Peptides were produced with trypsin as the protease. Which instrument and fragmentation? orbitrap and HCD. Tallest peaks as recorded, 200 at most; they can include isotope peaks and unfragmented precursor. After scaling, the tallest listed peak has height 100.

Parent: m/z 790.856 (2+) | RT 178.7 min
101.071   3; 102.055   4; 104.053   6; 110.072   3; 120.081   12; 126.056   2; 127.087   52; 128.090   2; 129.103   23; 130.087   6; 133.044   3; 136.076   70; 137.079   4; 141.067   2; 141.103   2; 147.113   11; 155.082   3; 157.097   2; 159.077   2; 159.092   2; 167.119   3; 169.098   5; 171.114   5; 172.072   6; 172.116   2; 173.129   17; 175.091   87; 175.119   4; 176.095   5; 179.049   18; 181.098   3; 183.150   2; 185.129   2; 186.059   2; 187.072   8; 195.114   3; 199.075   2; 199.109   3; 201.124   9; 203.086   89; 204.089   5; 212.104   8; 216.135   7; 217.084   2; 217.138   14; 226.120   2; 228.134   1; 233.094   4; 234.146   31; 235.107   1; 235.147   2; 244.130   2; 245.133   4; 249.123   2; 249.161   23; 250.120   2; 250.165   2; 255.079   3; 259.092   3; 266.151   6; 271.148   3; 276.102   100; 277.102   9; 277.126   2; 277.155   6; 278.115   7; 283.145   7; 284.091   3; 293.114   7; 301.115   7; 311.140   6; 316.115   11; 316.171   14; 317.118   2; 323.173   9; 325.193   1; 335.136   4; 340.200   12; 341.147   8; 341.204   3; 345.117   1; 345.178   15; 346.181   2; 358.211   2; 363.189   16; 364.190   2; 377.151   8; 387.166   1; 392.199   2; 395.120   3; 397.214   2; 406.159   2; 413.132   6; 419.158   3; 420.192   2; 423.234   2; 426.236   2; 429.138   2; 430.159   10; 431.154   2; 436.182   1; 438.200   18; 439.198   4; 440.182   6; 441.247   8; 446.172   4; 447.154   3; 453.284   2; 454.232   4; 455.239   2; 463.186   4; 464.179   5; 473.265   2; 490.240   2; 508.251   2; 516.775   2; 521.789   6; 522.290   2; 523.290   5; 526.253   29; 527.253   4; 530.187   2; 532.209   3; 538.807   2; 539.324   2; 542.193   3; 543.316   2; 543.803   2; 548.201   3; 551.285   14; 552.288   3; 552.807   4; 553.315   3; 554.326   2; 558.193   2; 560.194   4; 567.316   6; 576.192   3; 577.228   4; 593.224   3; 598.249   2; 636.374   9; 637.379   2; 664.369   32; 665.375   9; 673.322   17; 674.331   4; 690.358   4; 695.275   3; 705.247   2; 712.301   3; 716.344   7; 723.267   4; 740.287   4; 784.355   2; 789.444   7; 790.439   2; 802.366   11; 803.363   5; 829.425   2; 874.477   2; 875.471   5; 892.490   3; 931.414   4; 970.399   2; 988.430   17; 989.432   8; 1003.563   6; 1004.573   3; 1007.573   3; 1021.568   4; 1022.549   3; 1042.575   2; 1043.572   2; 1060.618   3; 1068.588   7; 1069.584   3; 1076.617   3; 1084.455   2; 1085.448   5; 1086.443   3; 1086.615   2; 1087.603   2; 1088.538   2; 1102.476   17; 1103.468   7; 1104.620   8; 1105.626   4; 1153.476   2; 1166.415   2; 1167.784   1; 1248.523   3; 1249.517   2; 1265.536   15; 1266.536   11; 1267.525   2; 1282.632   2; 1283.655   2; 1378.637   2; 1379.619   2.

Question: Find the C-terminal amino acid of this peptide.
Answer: K, that is, lysine.

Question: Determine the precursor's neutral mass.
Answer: In daltons, 1579.697, from (m/z − 1.00728) × 2.

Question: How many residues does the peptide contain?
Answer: A total of 13 residues.

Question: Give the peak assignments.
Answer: {"147.113": "y1 +K", "234.146": "y2 +S", "363.189": "y3 +T(fo)", "526.253": "y4 +Y", "673.322": "y5 +F", "802.366": "y6 +E", "931.414": "y7 +E", "988.430": "y8 +G", "1102.476": "y9 +N", "1265.536": "y10 +Y", "203.086": "b2 +AM", "316.171": "b3 +I", "129.103": "y1-H2O", "130.087": "y1-NH3", "216.135": "y2-H2O", "345.178": "y3-H2O", "784.355": "y6-H2O", "1084.455": "y9-H2O", "1085.448": "y9-NH3", "175.091": "a2", "159.077": "int GE-CO", "172.072": "int NG", "187.072": "int GE", "217.084": "int T(fo)S", "217.138": "int MI-CO", "245.133": "int MI", "249.161": "int IY-CO", "250.120": "int YN-CO", "259.092": "int EE", "277.155": "int IY", "278.115": "int YN", "283.145": "int FY-CO", "293.114": "int YT(fo)", "301.115": "int NGE", "311.140": "int FY", "316.115": "int GEE", "335.136": "int YNG", "406.159": "int EEF", "430.159": "int NGEE", "440.182": "int EFY", "463.186": "int GEEF", "464.179": "int YNGE", "102.055": "E immonium", "104.053": "M immonium", "120.081": "F immonium", "136.076": "Y immonium", "137.079": "Y immonium isotope", "176.095": "a2 isotope", "204.089": "b2 isotope", "235.147": "y2 isotope", "250.165": "int IY-CO isotope", "317.118": "int GEE isotope", "346.181": "y3-H2O isotope", "364.190": "y3 isotope", "527.253": "y4 isotope", "674.331": "y5 isotope", "803.363": "y6 isotope", "989.432": "y8 isotope", "1086.443": "y9-NH3 isotope", "1266.536": "y10 isotope"}

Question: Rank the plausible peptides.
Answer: AMIYNGEEFYT(fo)SK (90%)

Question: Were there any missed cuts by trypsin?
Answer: Zero.

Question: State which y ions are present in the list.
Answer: y1, y2, y3, y4, y5, y6, y7, y8, y9 and y10.